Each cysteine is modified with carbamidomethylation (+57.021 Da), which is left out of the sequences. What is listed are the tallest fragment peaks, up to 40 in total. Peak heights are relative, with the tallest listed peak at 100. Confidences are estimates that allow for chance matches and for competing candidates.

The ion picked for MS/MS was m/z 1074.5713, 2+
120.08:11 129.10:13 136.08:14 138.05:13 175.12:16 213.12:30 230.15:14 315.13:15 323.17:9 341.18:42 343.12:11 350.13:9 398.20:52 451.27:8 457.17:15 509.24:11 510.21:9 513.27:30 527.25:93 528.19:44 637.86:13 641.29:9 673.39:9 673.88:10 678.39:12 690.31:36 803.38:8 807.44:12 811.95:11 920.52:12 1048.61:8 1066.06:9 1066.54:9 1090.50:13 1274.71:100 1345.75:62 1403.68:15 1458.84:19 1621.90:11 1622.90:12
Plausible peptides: {"(fo)-LAQGEYIAPEKIENIYLR": "good, 90%"}
Modified residues: formylation on the N-terminus | Chemical formula: C98H154N24O30 | Explained intensity: 72% | Neutral mass: 2147.128 Da | Order not shown by the fragments: L1-A2, P9-E10, N14-I15, Y16-L17
Peak labels: 136.08 [Y immonium], 175.12 [y1], 213.12 [b2], 315.13 [internal-QGE], 323.17 [b3-H2O], 341.18 [b3], 350.13 [internal-GEY], 398.20 [b4], 451.27 [y3], 509.24 [b5-H2O], 510.21 [b5-NH3], 527.25 [b5], 637.86 [y10 2+], 678.39 [y5], 690.31 [b6], 807.44 [y6], 920.52 [y7], 1048.61 [y8], 1066.06 [precursor-NH3 2+], 1274.71 [y10], 1345.75 [y11], 1458.84 [y12], 1621.90 [y13], 1622.90 [y13 iso1]

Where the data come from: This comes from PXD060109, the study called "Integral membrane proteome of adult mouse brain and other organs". The sample originates from Mus musculus. Proteolytic enzyme: trypsin.